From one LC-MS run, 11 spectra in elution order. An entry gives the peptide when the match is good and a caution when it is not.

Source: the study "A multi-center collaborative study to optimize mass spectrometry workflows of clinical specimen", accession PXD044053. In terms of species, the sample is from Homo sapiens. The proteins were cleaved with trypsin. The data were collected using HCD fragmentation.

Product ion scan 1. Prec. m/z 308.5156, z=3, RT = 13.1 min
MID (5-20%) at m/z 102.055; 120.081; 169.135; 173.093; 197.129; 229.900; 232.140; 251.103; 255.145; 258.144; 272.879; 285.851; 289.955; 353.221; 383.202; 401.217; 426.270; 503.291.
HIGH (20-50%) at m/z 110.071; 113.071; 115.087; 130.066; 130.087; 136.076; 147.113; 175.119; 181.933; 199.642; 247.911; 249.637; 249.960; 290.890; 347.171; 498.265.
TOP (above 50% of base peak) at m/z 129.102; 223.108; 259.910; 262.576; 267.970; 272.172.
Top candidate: TKPVPEPR
Assignment confidence: secure
Peak annotations: 102.055 [imm(E)]; 175.119 [y1]; 249.637 [y4^2]; 255.145 [y2-17]; 272.172 [y2]; 383.202 [y3-18]; 401.217 [y3]; 426.270 [b4]; 498.265 [y4]

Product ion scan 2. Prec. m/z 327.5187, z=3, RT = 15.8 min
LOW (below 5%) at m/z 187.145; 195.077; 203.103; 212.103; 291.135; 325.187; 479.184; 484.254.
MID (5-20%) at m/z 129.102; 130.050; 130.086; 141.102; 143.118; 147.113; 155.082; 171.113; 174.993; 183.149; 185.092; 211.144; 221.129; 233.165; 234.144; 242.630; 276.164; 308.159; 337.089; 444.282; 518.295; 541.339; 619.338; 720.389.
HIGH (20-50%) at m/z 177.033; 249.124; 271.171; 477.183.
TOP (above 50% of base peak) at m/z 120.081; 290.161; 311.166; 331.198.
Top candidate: FLTTAK[+57.0215]DK
Assignment confidence: favoured
Alternatives: FLTTAKD[+57.0215]K (outside chance)
The peaks do not settle the modification site.
Peak annotations (first sequence): 120.081 [imm(F)]; 129.102 [y1-18]; 130.086 [y1-17]; 147.113 [y1]; 233.165 [a2]; 518.295 [y4]; 619.338 [y5]; 720.389 [y6]

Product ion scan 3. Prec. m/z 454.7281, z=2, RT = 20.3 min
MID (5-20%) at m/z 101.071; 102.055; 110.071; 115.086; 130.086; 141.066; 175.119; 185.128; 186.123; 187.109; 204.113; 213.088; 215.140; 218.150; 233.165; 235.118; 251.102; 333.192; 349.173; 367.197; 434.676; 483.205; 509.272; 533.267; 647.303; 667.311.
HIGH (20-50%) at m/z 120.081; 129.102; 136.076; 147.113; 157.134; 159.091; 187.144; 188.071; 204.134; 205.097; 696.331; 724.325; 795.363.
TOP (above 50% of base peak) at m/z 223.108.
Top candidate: IAGGGGFSDK
Assignment confidence: secure
Peak annotations: 120.081 [imm(F)]; 129.102 [y1-18]; 130.086 [y1-17]; 147.113 [y1]; 157.134 [a2]; 185.128 [b2]; 349.173 [y3]; 667.311 [y7]; 724.325 [y8]; 795.363 [y9]

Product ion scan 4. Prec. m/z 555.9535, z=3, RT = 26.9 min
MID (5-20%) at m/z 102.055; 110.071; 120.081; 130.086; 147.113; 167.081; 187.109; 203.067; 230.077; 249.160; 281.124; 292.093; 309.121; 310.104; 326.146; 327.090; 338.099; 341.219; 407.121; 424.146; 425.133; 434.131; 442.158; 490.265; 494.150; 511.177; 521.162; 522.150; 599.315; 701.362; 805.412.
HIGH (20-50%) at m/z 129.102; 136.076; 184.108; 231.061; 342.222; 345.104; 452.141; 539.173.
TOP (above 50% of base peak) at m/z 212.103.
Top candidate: KQINDYVEK[+58.0055]GTQGK
Assignment confidence: uncertain
Peak annotations: 102.055 [imm(E)]; 120.081 [b2-18^2]; 129.102 [y1-18]; 130.086 [y1-17]; 136.076 [imm(Y)]; 147.113 [y1]; 187.109 [y2-17]; 490.265 [y5]; 599.315 [b5]; 805.412 [y7]

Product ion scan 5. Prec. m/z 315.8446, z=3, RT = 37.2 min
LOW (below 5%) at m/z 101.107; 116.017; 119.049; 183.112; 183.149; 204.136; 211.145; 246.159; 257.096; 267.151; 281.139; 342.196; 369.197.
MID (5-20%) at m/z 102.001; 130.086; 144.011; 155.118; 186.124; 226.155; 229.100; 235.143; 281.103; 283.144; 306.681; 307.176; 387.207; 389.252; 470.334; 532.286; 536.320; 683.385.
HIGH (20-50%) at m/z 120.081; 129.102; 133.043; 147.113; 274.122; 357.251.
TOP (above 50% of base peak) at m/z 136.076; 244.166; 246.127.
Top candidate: VYFFK[+57.0215]GK
Assignment confidence: probable
Peak annotations: 101.107 [imm(K)]; 120.081 [imm(F)]; 129.102 [y1-18]; 130.086 [y1-17]; 136.076 [imm(Y)]; 147.113 [y1]; 186.124 [y2-18]; 204.136 [y2]; 235.143 [a2]; 342.196 [y5^2]; 389.252 [y3]; 536.320 [y4]; 683.385 [y5]

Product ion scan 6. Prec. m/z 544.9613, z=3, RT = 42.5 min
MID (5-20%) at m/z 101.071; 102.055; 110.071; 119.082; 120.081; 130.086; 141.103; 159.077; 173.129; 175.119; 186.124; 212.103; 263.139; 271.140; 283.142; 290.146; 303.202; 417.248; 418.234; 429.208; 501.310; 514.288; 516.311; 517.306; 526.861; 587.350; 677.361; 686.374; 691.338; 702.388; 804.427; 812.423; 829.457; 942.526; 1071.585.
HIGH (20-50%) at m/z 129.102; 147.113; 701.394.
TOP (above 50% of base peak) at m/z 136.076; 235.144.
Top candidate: YVNK[+57.0215]EIQNAVNGVK
Assignment confidence: favoured
Peak annotations: 101.071 [imm(Q)]; 102.055 [imm(E)]; 129.102 [y1-18]; 130.086 [y1-17]; 136.076 [imm(Y)]; 147.113 [y1]; 235.144 [a2]; 263.139 [b2]; 271.140 [internal VNG]; 303.202 [y3]; 417.248 [y4]; 429.208 [internal NK[+57.0215]E]; 516.311 [y5]; 587.350 [y6]; 677.361 [y12-17^2]; 691.338 [b5]; 701.394 [y7]; 804.427 [b6]; 812.423 [y8-17]; 829.457 [y8]; 942.526 [y9]; 1071.585 [y10]

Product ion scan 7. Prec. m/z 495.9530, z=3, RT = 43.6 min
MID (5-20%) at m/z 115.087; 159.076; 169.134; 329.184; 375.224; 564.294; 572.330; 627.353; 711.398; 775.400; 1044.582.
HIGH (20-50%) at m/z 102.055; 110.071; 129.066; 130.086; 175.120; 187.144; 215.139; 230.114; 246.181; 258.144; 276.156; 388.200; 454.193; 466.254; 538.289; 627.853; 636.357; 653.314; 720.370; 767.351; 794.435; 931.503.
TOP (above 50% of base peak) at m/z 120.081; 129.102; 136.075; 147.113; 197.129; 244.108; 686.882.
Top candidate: ITQVLHFTK[+57.0215]DVK
Assignment confidence: favoured
Alternatives: ITQVLHFTKD[+57.0215]VK (outside chance)
The peaks do not settle the modification site.
Peak annotations (first sequence): 110.071 [imm(H)]; 120.081 [imm(F)]; 129.102 [y1-18]; 130.086 [y1-17]; 147.113 [y1]; 187.144 [a2]; 197.129 [b2-18]; 215.139 [b2]; 230.114 [internal TQ]; 246.181 [y2]; 329.184 [internal TQV]; 466.254 [y7^2]; 572.330 [y9^2]; 627.353 [y10-18^2]; 636.357 [y10^2]; 686.882 [y11^2]; 794.435 [y6]; 931.503 [y7]; 1044.582 [y8]

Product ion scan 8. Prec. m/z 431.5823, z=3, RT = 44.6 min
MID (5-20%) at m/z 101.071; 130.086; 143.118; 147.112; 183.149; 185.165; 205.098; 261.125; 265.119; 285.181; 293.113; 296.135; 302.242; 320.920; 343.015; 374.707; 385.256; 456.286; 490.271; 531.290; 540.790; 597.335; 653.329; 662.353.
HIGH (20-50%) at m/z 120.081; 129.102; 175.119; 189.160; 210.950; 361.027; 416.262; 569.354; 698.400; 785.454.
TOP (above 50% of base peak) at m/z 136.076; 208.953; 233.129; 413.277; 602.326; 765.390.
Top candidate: VLTH[+57.0215]SELAPLR
Assignment confidence: uncertain
Peak annotations: 175.119 [y1]; 185.165 [a2]; 385.256 [y3]; 456.286 [y4]; 490.271 [y8^2]; 540.790 [y9^2]; 597.335 [y10^2]; 785.454 [y7]

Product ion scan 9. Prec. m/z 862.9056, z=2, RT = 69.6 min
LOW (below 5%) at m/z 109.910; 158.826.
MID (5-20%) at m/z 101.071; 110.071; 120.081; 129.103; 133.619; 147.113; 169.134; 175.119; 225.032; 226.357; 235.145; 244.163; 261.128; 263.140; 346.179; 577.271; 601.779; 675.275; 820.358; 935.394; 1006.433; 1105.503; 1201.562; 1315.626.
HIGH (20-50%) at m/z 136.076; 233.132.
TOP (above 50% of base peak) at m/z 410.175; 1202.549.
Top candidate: YVM[+15.9949]LPVADQDQ[+0.9840]C[+57.0215]IR
Assignment confidence: probable
Alternatives: YVM[+15.9949]LPVADQ[+0.9840]DQC[+57.0215]IR (outside chance)
The peaks do not settle the modification site.
Peak annotations (first sequence): 101.071 [imm(Q)]; 136.076 [imm(Y)]; 175.119 [y1]; 233.132 [internal M[+15.9949]L-28]; 235.145 [a2]; 261.128 [internal M[+15.9949]L]; 263.140 [b2]; 346.179 [b3-64]; 410.175 [b3]; 577.271 [y4]; 601.779 [y10^2]; 675.275 [y5-17]; 820.358 [y6]; 935.394 [y7]; 1006.433 [y8]; 1105.503 [y9]; 1202.549 [y10]; 1315.626 [y11]

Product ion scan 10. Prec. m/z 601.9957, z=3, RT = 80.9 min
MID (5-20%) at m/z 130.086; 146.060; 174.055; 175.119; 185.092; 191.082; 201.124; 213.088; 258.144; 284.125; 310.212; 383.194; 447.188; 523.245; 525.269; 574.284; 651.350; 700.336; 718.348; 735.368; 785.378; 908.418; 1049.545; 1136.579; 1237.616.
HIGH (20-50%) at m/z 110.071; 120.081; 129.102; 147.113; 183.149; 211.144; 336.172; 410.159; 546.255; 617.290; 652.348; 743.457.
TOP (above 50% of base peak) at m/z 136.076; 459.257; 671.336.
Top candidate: SGIPIVTSP[+15.9949]YQIHFTK
Assignment confidence: outside chance
Alternatives: SGIPIVTSPYQIH[+15.9949]FTK (outside chance)
The peaks do not settle the modification site.
Peak annotations (first sequence): 110.071 [imm(H)]; 120.081 [imm(F)]; 129.102 [y1-18]; 130.086 [y1-17]; 136.076 [imm(Y)]; 147.113 [y1]; 258.144 [b3]; 310.212 [internal PIV]; 525.269 [y8^2]; 1049.545 [y8]; 1136.579 [y9]; 1237.616 [y10]

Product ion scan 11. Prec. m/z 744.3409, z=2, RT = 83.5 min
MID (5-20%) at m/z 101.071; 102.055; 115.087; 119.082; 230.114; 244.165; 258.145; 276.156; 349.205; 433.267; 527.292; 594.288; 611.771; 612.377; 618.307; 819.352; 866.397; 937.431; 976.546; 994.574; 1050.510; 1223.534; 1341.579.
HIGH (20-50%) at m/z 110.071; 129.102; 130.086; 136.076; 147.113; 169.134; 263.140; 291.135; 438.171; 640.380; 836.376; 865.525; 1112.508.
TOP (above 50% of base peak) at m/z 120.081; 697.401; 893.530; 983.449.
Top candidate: [+26.0157]-TYM[+15.9949]LAFDVNDEK
Assignment confidence: favoured
Peak annotations: 102.055 [imm(E)]; 120.081 [imm(F)]; 129.102 [y1-18]; 130.086 [y1-17]; 136.076 [imm(Y)]; 147.113 [y1]; 258.145 [y2-18]; 263.140 [a2]; 276.156 [y2]; 291.135 [b2]; 438.171 [b3]; 866.397 [y7]; 937.431 [y8]; 983.449 [b8]; 1050.510 [y9]; 1341.579 [b11]